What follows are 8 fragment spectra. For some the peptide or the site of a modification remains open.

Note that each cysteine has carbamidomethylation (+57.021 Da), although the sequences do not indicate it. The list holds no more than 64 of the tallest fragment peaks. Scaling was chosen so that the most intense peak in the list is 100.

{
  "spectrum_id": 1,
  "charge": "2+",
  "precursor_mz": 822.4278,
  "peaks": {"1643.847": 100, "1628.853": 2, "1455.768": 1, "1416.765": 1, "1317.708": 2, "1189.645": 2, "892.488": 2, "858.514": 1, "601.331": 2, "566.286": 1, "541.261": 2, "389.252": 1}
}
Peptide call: TSK(hib)YWYKPEISR
Estimated confidence: 0.40
Assigned peaks: 601.331 y5 | 892.488 y7 | 1455.768 y10 | 566.286 b4 | 1643.847 precursor

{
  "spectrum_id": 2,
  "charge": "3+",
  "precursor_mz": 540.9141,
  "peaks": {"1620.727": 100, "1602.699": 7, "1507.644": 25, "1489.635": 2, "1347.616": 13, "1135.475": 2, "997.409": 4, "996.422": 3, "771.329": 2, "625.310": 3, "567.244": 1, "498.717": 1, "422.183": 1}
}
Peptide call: ICK(hib)HPESNFCSR
Estimated confidence: 0.40
Assigned peaks: 422.183 y3 | 996.422 y8 | 498.717 y8(2+) | 567.244 y9(2+) | 1347.616 y10 | 1507.644 y11 | 625.310 b4 | 1489.635 y11-18 | 1620.727 precursor

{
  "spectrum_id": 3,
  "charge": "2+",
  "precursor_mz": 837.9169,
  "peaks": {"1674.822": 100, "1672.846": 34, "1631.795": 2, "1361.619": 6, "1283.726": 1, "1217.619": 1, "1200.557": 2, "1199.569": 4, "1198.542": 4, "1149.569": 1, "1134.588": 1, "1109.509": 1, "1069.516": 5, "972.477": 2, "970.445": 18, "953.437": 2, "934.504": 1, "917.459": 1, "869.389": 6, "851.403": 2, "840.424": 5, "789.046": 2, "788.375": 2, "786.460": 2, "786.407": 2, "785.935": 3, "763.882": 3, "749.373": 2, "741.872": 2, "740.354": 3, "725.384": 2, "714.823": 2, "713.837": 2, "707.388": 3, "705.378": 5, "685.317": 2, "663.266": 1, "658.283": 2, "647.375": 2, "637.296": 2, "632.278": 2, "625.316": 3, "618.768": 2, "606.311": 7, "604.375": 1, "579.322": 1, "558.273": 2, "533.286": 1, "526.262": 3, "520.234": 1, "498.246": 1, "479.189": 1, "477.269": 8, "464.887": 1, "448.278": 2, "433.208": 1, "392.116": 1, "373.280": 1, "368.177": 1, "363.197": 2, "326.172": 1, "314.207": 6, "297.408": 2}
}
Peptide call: VK(hib)YEVTEDVYTSR
Estimated confidence: 0.90
Assigned peaks: 363.197 y3 | 526.262 y4 | 740.354 y6 | 869.389 y7 | 970.445 y8 | 1069.516 y9 | 1198.542 y10 | 1361.619 y11 | 788.375 y12(2+) | 314.207 b2 | 477.269 b3 | 606.311 b4 | 705.378 b5 | 1149.569 b9 | 917.459 b7-18 | 1674.822 precursor

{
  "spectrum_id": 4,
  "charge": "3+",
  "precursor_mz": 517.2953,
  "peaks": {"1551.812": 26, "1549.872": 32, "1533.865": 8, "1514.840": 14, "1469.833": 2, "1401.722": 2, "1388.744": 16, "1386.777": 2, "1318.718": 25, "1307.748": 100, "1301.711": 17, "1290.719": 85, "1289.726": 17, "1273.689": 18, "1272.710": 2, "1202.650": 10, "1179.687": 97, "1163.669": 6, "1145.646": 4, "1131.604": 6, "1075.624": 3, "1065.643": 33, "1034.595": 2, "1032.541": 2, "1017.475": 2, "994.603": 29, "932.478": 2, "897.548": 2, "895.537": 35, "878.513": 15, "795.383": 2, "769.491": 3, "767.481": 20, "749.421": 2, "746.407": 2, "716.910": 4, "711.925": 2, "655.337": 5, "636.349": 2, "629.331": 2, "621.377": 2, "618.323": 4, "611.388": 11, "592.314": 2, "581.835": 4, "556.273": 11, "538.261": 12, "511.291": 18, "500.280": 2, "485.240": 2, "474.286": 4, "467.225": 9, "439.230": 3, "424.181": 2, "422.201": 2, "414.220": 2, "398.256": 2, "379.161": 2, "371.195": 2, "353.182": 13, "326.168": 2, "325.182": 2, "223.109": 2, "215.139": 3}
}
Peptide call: EIQNAVQGVK(hib)HIK
Estimated confidence: 0.90
Assigned peaks: 611.388 y4 | 767.481 y6 | 895.537 y7 | 994.603 y8 | 1065.643 y9 | 1179.687 y10 | 1307.748 y11 | 371.195 b3 | 485.240 b4 | 556.273 b5 | 655.337 b6 | 878.513 y7-17 | 581.835 y10-17(2+) | 1290.719 y11-17 | 353.182 b3-18 | 467.225 b4-18 | 538.261 b5-18 | 215.139 a2 | 511.291 precursor-18(3+) | 1549.872 precursor

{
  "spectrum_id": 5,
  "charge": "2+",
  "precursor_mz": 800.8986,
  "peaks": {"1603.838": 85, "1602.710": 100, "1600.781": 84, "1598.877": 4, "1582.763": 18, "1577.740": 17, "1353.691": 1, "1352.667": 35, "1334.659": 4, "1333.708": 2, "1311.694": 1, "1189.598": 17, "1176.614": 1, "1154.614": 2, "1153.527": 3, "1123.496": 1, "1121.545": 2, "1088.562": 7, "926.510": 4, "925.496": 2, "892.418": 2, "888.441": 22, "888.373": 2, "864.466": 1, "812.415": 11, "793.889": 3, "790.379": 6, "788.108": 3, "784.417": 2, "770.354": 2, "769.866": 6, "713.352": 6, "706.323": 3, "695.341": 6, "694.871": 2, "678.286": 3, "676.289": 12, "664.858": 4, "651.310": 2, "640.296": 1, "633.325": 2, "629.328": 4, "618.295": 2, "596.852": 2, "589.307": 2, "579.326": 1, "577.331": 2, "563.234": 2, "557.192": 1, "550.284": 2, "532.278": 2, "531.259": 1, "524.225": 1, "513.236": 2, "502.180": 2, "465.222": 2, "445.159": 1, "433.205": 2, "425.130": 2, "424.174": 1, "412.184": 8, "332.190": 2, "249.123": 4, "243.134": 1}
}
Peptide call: TFYTK(lac)VLNEEER
Estimated confidence: 0.75
Assigned peaks: 433.205 y3 | 676.289 y5 | 888.441 y7 | 1088.562 y8 | 1189.598 y9 | 1352.667 y10 | 249.123 b2 | 412.184 b3 | 513.236 b4 | 713.352 b5 | 812.415 b6 | 925.496 b7 | 1334.659 y10-18 | 695.341 b5-18 | 1600.781 precursor | 502.180 internal NEEE

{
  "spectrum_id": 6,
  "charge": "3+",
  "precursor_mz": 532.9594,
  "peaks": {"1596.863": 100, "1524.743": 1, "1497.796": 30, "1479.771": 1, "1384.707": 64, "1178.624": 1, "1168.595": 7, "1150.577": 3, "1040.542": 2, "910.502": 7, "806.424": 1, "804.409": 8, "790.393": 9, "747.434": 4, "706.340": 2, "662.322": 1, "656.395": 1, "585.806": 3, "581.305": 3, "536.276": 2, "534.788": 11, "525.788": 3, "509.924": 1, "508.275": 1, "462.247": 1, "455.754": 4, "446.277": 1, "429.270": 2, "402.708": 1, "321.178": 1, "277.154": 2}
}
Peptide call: QEIRSAYK(hib)STIGR selected as M+2
Estimated confidence: 0.40
Assigned peaks: 446.277 y4 | 747.434 y6 | 910.502 y7 | 455.754 y7(2+) | 534.788 y9(2+) | 525.788 y9-18(2+)

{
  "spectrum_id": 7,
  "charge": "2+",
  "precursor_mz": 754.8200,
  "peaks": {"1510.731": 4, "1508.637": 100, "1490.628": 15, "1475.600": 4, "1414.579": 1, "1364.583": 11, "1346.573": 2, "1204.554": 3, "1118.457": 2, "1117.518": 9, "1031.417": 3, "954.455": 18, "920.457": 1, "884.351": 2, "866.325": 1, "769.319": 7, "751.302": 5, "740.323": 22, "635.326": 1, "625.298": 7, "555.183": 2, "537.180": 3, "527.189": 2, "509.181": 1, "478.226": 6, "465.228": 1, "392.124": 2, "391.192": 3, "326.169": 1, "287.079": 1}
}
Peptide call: GSCSYK(hib)DFSESR
Estimated confidence: 0.90
Assigned peaks: 391.192 y3 | 478.226 y4 | 625.298 y5 | 740.323 y6 | 954.455 y7 | 1117.518 y8 | 1204.554 y9 | 1364.583 y10 | 392.124 b4 | 555.183 b5 | 769.319 b6 | 884.351 b7 | 1031.417 b8 | 1118.457 b9 | 1346.573 y10-18 | 287.079 b3-18 | 537.180 b5-18 | 751.302 b6-18 | 866.325 b7-18 | 1508.637 precursor

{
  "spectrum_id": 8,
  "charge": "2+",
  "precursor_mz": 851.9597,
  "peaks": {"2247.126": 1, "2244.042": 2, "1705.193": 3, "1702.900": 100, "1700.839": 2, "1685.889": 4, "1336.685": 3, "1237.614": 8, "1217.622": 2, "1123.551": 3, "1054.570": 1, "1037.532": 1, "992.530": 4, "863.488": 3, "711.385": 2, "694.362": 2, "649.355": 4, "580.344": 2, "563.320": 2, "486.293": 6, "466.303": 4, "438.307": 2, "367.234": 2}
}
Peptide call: GPVLVNMEK(hib)YPIEK
Estimated confidence: 0.90
Assigned peaks: 486.293 y4 | 649.355 y5 | 863.488 y6 | 992.530 y7 | 1237.614 y9 | 1336.685 y10 | 367.234 b4 | 466.303 b5 | 580.344 b6 | 711.385 b7 | 1217.622 b10 | 563.320 b6-17 | 694.362 b7-17 | 1037.532 b9-17 | 438.307 a5 | 1702.900 precursor

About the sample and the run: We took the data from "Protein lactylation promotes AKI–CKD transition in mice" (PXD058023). The specimen is from Mus musculus. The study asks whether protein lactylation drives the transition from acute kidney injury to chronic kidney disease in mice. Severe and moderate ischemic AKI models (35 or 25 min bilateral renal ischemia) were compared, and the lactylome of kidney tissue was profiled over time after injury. Kidney tissue ground in liquid nitrogen and lysed in 8 M urea with deacetylase inhibitors (NAM, TSA). Proteins reduced with DTT, alkylated with iodoacetamide and digested with trypsin. Lactyl-lysine peptides enriched, analysed by LC-MS/MS on a timsTOF Pro. The protease used was trypsin. Tandem mass spectra were obtained on timsTOF Pro. Note that fragments of known charge are reported as if singly charged.